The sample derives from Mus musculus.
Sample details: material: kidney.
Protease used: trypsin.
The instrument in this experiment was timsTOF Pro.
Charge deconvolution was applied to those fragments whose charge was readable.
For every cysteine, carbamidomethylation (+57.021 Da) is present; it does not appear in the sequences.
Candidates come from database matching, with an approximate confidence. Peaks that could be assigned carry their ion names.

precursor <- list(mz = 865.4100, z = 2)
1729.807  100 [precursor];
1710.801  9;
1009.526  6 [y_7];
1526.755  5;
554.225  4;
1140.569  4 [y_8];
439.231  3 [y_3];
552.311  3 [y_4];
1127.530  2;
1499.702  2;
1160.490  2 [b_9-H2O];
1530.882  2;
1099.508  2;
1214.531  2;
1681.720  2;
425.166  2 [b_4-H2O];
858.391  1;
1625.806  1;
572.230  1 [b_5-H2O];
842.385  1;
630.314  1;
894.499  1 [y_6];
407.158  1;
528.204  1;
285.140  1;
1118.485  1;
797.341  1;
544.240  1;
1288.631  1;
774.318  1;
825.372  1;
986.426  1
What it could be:
#1 EPDTFMDQK(+86.04)ITYR - about even
Neutral mass: 1728.805 Da